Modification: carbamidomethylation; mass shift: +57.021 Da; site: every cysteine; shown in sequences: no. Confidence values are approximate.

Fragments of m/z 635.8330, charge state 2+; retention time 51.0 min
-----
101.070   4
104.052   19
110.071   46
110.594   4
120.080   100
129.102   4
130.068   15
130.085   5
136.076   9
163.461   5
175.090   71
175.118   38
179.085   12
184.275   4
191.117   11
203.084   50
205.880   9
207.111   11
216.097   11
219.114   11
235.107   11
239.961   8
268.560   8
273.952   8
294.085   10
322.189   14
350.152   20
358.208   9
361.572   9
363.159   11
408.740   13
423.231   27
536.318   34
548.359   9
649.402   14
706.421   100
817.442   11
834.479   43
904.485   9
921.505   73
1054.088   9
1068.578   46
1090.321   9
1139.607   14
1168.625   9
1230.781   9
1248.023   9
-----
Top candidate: MAFSQGLLTFR
ID confidence: 99%
Mods: none
Molecular formula: C58H91N15O15S
Theoretical neutral mass: 1269.6540 Da
Mass error: -2.0 ppm
Matched intensity: 77%
Measured neutral mass: 1269.651 Da
Residues whose order the peaks leave open: none
Assigned peaks:
y1+: 175.118
y2+: 322.189
y3+: 423.231
y4+: 536.318
y5+: 649.402
y6+: 706.421
y7+: 834.479
y8+: 921.505
y9+: 1068.578
y10+: 1139.607
b2+: 203.084
b3+: 350.152
y7-NH3+: 817.442
y7-H2O++: 408.740
y8-NH3+: 904.485
a2+: 175.090
internal AF-CO: 191.117
internal FS-CO: 207.111
internal SQ: 216.097
internal AF: 219.114
internal FS: 235.107
imm(Q): 101.070
imm(M): 104.052
imm(F): 120.080

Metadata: Recorded for this sample: run type: standard. Precursor fragmentation: HCD. Origin: chemical peptide synthesis.